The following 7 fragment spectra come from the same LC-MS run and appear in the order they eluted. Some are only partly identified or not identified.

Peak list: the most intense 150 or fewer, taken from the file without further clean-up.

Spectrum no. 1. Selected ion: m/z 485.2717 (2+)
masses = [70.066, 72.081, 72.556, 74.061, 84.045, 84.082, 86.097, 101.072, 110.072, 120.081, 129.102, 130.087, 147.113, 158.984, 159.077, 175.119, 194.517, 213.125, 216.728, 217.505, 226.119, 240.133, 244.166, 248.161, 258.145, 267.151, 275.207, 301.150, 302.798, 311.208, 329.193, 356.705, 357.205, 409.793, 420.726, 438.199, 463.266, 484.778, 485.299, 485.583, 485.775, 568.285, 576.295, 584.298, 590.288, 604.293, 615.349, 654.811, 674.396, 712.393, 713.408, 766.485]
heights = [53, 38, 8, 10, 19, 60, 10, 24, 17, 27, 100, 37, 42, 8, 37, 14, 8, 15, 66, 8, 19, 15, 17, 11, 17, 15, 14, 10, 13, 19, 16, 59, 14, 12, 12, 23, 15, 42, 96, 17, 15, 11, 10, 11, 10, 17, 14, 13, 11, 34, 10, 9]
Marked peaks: 147.113 y1; 275.207 y2; 615.349 y6; 712.393 y7; 356.705 y7(2+); 159.077 b2; 258.145 b3; 129.102 y1-H2O; 130.087 y1-NH3; 240.133 b3-H2O; 226.119 PGA internal; 438.199 PPGAD internal; 70.066 imm P; 72.081 imm V; 84.082 imm K-NH3; 357.205 y7(2+) 13C
Sequence: SAVPPGADKK, more likely than not

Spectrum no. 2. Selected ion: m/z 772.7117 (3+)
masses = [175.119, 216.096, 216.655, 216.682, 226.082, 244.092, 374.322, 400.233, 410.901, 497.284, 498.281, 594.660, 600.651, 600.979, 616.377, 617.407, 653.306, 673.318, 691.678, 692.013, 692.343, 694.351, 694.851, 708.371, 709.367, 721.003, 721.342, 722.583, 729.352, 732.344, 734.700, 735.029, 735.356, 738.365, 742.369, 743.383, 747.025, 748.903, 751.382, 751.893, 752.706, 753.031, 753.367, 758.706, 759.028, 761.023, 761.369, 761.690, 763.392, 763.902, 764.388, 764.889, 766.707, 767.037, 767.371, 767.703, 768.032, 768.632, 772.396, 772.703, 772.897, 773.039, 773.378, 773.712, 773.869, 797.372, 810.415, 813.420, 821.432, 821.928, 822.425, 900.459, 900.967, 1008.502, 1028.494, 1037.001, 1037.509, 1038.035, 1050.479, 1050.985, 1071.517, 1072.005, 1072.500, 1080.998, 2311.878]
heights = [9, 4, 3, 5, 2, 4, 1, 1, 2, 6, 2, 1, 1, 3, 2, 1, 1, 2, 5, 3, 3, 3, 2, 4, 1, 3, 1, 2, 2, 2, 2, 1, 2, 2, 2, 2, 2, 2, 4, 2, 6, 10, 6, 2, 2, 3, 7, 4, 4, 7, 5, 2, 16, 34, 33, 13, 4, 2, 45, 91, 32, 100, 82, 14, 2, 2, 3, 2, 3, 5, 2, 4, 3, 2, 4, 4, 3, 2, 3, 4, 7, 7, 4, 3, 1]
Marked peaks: 175.119 y1; 821.432 y13(2+); 900.459 y15(2+); 1008.502 y17(2+); 1037.001 y18(2+); 691.678 y18(3+); 244.092 b2; 1071.517 b19(2+); 763.902 y12-H2O(2+); 764.388 y12-NH3(2+); 1028.494 y18-NH3(2+); 226.082 b2-H2O; 216.096 a2; 766.707 prec-H2O(3+); 767.037 prec-NH3(3+); 772.703 prec(3+); 692.013 y18(3+) 13C; 692.343 y18(3+) 13C2; 764.889 y12-NH3(2+) 13C; 767.371 prec-NH3(3+) 13C; 767.703 prec-NH3(3+) 13C2; 768.032 prec-NH3(3+) 13C3; 773.039 prec(3+) 13C; 773.378 prec(3+) 13C2; 773.712 prec(3+) 13C3; 821.928 y13(2+) 13C; 822.425 y13(2+) 13C2; 900.967 y15(2+) 13C; 1037.509 y18(2+) 13C
Sequence: NEGSESAPEGQAQQRRPYRR, more likely than not

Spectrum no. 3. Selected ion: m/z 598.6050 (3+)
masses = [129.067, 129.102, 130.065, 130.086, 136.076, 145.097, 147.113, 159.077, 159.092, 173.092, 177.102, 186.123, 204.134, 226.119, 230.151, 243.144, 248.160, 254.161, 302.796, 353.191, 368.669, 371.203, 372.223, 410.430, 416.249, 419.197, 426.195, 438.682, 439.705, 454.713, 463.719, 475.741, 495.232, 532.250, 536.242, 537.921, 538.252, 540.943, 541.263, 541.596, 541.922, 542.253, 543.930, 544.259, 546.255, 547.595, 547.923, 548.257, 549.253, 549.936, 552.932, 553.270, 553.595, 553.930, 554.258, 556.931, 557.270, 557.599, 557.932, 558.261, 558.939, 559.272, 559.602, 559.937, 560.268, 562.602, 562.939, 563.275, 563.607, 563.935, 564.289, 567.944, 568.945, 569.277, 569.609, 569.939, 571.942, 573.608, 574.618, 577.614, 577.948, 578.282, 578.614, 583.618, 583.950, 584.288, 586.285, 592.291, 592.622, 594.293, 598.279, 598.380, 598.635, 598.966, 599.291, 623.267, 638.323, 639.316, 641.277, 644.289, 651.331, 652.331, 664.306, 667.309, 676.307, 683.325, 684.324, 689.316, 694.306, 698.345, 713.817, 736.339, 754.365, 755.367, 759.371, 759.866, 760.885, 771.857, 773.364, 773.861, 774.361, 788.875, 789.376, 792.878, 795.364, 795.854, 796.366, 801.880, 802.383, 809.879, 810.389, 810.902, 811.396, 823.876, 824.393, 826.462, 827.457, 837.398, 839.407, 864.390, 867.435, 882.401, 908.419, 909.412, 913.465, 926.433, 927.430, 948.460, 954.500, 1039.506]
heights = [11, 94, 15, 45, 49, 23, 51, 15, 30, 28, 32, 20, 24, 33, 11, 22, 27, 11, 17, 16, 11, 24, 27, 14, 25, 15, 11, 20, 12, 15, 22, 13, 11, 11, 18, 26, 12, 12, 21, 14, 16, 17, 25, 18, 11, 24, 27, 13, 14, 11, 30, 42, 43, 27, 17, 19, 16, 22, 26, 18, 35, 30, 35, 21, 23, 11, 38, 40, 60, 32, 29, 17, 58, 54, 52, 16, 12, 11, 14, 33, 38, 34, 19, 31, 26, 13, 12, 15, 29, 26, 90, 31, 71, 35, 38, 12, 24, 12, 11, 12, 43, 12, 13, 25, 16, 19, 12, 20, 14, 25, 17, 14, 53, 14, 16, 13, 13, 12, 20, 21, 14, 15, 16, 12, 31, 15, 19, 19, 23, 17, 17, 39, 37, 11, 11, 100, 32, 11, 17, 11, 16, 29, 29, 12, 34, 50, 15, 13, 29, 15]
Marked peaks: 147.113 y1; 564.289 y5; 651.331 y6; 837.398 y7; 713.817 y13(2+); 795.364 y14(2+); 129.102 y1-H2O; 130.086 y1-NH3; 372.223 y3-H2O; 177.102 a2; 136.076 imm Y; 159.092 imm W; 652.331 y6 13C
Sequence: GFYDKDSSGWSSSKDK, highly likely
PTMs: none | Calculated mass: 1792.7904 Da | Matched intensity: 13% | Backbone bonds with an ion: 6 of 15 | Residues the ladder does not order: G1-F2, D4-G9, S12-D15

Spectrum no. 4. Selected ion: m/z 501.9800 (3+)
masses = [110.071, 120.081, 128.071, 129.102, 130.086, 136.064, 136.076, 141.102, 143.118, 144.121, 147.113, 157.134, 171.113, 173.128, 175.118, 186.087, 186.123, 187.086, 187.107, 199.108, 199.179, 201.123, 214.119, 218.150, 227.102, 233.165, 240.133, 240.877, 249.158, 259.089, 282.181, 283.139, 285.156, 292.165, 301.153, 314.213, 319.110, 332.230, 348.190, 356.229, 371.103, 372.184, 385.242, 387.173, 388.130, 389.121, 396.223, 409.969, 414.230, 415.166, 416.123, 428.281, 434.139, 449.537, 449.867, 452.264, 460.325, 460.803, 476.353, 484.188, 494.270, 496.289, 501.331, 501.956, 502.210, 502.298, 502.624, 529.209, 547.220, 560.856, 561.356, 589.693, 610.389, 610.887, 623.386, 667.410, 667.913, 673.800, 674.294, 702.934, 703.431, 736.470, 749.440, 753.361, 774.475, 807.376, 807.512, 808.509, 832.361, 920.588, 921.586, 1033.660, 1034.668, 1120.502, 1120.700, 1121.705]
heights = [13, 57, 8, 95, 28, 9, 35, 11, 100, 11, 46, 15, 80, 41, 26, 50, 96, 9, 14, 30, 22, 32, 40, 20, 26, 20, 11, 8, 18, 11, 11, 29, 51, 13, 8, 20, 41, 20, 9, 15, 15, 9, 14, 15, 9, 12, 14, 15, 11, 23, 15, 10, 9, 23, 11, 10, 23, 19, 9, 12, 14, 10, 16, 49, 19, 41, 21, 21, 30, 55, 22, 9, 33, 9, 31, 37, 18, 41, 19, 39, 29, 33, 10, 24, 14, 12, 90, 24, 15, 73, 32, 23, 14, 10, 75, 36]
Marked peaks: 147.113 y1; 332.230 y3; 460.325 y4; 623.386 y5; 736.470 y6; 807.512 y7; 920.588 y8; 460.803 y8(2+); 1033.660 y9; 1120.700 y10; 560.856 y10(2+); 610.389 y11(2+); 667.410 y12(2+); 702.934 y13(2+); 171.113 b2; 285.156 b3; 129.102 y1-H2O; 130.086 y1-NH3; 143.118 a2; 173.128 SL-CO internal; 186.087 AN internal; 186.123 KG internal; 187.107 VS internal; 201.123 SL internal; 214.119 NV internal; 283.139 NVS-H2O internal; 292.165 YK internal; 301.153 NVS internal; 348.190 ALY internal; 385.242 SLLA internal; 136.076 imm Y; 144.121 a2 13C; 561.356 y10(2+) 13C; 610.887 y11(2+) 13C; 667.913 y12(2+) 13C; 703.431 y13(2+) 13C; 808.509 y7 13C; 921.586 y8 13C; 1034.668 y9 13C; 1121.705 y10 13C
Sequence: VANVSLLALYKGKK, almost certain
PTMs: none | Calculated mass: 1502.9184 Da | Matched intensity: 61% | Backbone bonds with an ion: 12 of 13 | Residues the ladder does not order: G12-K13

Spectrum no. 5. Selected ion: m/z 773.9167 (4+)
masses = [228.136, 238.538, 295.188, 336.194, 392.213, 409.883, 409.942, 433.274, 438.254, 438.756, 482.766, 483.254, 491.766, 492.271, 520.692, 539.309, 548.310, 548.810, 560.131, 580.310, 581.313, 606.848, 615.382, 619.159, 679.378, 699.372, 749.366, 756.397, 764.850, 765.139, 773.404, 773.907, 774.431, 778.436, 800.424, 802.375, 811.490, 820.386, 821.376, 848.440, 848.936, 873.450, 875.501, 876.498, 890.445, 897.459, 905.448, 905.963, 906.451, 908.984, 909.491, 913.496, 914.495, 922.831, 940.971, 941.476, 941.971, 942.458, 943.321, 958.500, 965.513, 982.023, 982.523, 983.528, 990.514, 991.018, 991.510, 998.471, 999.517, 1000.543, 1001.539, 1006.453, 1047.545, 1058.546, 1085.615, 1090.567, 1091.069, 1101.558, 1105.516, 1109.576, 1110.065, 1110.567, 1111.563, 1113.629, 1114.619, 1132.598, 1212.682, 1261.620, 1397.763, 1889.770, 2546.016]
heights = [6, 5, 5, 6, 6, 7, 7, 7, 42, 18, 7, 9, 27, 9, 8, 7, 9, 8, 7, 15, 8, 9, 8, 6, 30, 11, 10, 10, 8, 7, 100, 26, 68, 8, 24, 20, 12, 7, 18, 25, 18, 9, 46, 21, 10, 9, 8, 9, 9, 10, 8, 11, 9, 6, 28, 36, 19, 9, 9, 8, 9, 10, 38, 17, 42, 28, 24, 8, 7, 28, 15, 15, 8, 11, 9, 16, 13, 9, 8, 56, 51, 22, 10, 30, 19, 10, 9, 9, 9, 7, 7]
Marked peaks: 433.274 y4; 580.310 y5; 679.378 y6; 778.436 y7; 875.501 y8; 438.254 y8(2+); 990.514 y9; 1132.598 y11; 1261.620 y12; 756.397 y14(2+); 848.440 y16(2+); 905.448 y17(2+); 940.971 y18(2+); 1090.567 y21(2+); 699.372 b6; 800.424 b7; 913.496 b8; 1000.543 b9; 1113.629 b10; 1212.682 b11; 606.848 b11(2+); 1397.763 b13; 1109.576 b21(2+); 906.451 b26(3+); 615.382 y6-CH4SO; 982.523 b9-H2O; 491.766 b9-H2O(2+); 548.310 b10-H2O(2+); 773.907 prec(4+); 438.756 y8(2+) 13C; 492.271 b9-H2O(2+) 13C; 548.810 b10-H2O(2+) 13C; 581.313 y5 13C; 848.936 y16(2+) 13C; 876.498 y8 13C; 914.495 b8 13C; 941.476 y18(2+) 13C; 941.971 y18(2+) 13C2; 983.528 b9-H2O 13C; 991.510 y9 13C; 1001.539 b9 13C; 1091.069 y21(2+) 13C
Sequence: VTDRNITLSLVANPSHLEAADPVVM(+15.99)GKTK, almost certain
PTMs: oxidation on M25 | Calculated mass: 3091.6336 Da | Matched intensity: 55% | Backbone bonds with an ion: 18 of 28 | Residues the ladder does not order: V1-I6, P14-S15, H16-L17, K27-K29

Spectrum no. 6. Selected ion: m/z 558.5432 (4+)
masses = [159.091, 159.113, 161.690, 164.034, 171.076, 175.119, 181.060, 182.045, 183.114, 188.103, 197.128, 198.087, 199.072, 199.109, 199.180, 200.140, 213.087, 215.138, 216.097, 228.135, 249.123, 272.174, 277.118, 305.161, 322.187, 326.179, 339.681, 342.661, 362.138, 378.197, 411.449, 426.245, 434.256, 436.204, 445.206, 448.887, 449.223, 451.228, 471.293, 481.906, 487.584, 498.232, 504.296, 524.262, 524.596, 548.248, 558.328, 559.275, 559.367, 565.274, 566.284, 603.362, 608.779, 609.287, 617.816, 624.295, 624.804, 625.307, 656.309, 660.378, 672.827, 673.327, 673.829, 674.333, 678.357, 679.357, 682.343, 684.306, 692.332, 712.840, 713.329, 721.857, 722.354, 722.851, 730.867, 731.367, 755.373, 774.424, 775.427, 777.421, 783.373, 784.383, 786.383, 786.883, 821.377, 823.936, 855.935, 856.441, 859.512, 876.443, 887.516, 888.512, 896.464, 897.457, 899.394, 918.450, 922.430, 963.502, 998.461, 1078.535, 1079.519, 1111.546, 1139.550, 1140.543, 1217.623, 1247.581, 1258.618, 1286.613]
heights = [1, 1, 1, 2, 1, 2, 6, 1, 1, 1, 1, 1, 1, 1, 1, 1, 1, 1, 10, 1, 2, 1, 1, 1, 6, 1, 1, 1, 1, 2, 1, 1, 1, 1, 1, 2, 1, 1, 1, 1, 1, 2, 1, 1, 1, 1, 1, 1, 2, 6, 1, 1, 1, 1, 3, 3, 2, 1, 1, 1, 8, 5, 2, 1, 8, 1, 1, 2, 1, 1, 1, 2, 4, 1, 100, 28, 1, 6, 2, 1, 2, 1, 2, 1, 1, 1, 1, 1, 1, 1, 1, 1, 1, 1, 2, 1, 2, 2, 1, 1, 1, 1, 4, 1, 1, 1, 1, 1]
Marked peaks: 434.256 y3; 692.332 y5; 821.377 y6; 922.430 y7; 1247.581 y10; 624.295 y10(2+); 672.827 y11(2+); 448.887 y11(3+); 786.383 y13(2+); 524.596 y13(3+); 504.296 b4; 603.362 b5; 660.378 b6; 774.424 b7; 887.516 b8; 855.935 y15-NH3(2+); 322.187 b6-NH3(2+); 859.512 a8; 449.223 y11(3+) 13C; 673.327 y11(2+) 13C; 673.829 y11(2+) 13C2; 674.333 y11(2+) 13C3; 775.427 b7 13C; 786.883 y13(2+) 13C; 856.441 y15-NH3(2+) 13C; 888.512 b8 13C
Sequence: SRLFVGNLPPDITEEEMRK, highly likely
PTMs: none | Calculated mass: 2230.1416 Da | Matched intensity: 18% | Backbone bonds with an ion: 10 of 18 | Residues the ladder does not order: S1-F4, P10-I12, M17-K19
Probable second peptide in the scan: SQPERDWVLNEFR/3 at m/z 559.28, with 175.119 y1; 216.097 b2; 451.228 y3; 565.274 y4; 678.357 y5; 777.421 y6; 899.394 b7; 963.502 y7; 998.461 b8; 1078.535 y8; 1111.546 b9

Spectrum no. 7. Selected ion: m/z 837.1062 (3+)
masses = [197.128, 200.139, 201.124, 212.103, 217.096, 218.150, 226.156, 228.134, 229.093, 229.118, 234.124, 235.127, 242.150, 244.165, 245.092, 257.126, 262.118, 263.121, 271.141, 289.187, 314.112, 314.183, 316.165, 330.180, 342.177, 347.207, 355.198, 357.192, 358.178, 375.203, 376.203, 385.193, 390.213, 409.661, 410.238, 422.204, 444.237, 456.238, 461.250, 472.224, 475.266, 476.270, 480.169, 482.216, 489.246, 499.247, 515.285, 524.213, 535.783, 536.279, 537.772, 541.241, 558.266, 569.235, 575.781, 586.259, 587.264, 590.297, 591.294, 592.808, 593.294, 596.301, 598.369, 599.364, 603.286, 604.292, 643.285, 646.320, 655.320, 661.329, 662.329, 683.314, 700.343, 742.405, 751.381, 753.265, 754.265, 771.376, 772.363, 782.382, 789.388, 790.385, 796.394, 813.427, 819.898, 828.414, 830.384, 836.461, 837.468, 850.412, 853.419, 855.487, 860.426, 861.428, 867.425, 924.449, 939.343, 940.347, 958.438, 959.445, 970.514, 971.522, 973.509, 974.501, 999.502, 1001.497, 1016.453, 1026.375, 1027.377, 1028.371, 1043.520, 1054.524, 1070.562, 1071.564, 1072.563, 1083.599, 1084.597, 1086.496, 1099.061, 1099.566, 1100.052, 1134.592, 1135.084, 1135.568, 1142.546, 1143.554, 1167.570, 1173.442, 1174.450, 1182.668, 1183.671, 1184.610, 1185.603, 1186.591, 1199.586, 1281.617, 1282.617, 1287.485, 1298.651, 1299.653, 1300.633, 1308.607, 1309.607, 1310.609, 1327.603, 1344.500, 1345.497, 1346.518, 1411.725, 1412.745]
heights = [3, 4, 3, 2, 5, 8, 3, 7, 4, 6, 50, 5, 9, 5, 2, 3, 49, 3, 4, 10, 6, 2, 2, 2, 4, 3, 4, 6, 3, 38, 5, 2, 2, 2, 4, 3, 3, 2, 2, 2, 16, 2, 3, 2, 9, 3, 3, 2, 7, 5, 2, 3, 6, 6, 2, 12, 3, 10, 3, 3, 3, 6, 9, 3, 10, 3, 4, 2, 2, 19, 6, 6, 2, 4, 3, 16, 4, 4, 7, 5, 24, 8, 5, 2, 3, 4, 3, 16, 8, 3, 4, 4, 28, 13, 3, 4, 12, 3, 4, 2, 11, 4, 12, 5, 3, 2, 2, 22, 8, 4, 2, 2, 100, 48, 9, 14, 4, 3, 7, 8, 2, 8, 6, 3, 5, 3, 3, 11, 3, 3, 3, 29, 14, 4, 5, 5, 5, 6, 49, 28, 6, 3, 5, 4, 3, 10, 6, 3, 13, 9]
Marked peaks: 244.165 y2; 444.237 y4; 515.285 y5; 742.405 y7; 855.487 y8; 970.514 y9; 1083.599 y10; 1182.668 y11; 1070.562 y20(2+); 1099.061 y21(2+); 1134.592 y22(2+); 242.150 b3; 499.247 b6; 958.438 b10; 1142.546 b12; 1199.586 b13; 226.156 y2-H2O; 355.198 y3-H2O; 1309.607 b14-H2O; 655.320 b14-H2O(2+); 228.134 VAG internal; 257.126 AGQ internal; 959.445 b10 13C; 971.522 y9 13C; 1084.597 y10 13C; 1099.566 y21(2+) 13C; 1135.084 y22(2+) 13C; 1143.554 b12 13C; 1183.671 y11 13C; 1310.609 b14-H2O 13C
Sequence: AAVAGEDGRMIAGQVLDINLAAEPK, almost certain
PTMs: none | Calculated mass: 2508.3006 Da | Matched intensity: 21% | Backbone bonds with an ion: 15 of 24 | Residues the ladder does not order: A1-V3, D7-M10, I11-A12, N19-L20, A22-E23, P24-K25
Probable second peptide in the scan: NFINNPLAQADWAAK/2 at m/z 836.93, with 218.150 y2; 262.118 b2; 289.187 y3; 375.203 b3; 475.266 y4; 489.246 b4; 603.286 b5; 661.329 y6; 700.343 b6; 789.388 y7; 813.427 b7; 860.426 y8; 973.509 y9; 1298.651 y12; 1411.725 y13

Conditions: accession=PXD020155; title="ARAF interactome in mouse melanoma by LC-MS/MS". In terms of species, the sample is from Mus musculus. The study asks which proteins bind ARAF in NRAS-mutated mouse melanoma cells. Endogenous ARAF was immunoprecipitated from ARAF-only cells (BRAF and CRAF double knockout, 5 replicates) and from control cells with shRNA knockdown of ARAF (4 replicates). The immune complexes were compared by label-free quantitative LC-MS/MS. Sample details: strain: NRAS-mutated mouse melanoma cells; material: cultured melanoma cells; medium: HAM F-12 with 10% fetal bovine serum; extract: anti-ARAF immunoprecipitation, on-bead tryptic digest. The proteins had been digested by trypsin. MS2 spectra: HCD, acquired on Q Exactive HF-X.